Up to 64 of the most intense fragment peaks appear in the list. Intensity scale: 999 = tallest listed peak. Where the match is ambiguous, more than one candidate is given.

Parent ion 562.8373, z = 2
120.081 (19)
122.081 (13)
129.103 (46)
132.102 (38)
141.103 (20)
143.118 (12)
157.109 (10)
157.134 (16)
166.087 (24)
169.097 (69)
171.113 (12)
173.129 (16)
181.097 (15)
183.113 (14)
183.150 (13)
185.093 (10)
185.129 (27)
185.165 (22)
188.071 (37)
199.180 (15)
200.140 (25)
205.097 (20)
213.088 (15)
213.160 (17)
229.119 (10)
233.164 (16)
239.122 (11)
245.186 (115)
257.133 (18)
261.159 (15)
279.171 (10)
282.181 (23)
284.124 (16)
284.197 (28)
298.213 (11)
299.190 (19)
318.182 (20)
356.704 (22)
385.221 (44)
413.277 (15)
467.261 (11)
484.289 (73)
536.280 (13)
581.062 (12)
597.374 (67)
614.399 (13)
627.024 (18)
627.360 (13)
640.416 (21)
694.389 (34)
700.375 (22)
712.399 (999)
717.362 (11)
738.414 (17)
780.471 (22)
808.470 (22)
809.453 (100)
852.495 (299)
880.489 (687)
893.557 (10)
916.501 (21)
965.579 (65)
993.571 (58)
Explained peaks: 132.10 y1 +L; 245.19 y2 +L; 413.28 y4 +PA; 385.22 b3 +RID; 484.29 b4 +V; 597.37 b5 +L; 299.19 b5^2; 712.40 b6 +D; 356.70 b6^2; 809.45 b7 +P; 880.49 b8 +A; 993.57 b9 +L; 298.21 y3-H2O; 467.26 b4-NH3; 694.39 b6-H2O; 852.50 a8; 965.58 a9; 141.10 int. PA-CO; 157.13 int. AL-CO; 169.10 int. PA; 185.09 int. DP-CO; 185.13 int. AL; 185.17 int. VL-CO; 213.09 int. DP; 213.16 int. VL; 229.12 int. ID; 282.18 int. PAL; 284.12 int. DPA
ID: RIDVLDPALL
Assignment confidence: 99%
Formula: C51H89N13O15 | Precursor error: -0.1 ppm | Intensity explained: 82% | Neutral mass: 1123.660 Da | Peptide ends: one end was not made by the enzyme | Stretches of unproven order: R1-D3

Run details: The sample is from Caenorhabditis elegans. Sample conditions: strain: syp-4::ha(ie29); gfp::cosa-1(meIs8); genotype: HA-tagged SYP-4, GFP-tagged COSA-1; material: meiotic nuclei from germline; time: young adult (48 hours after L1); medium: peptone-enriched nematode growth medium with E. coli OP50; treatment: bait: anti-HA antibody (SYP-4::HA); extract: anti-HA immunoprecipitation, in-gel digestion. Protease used: chymotrypsin.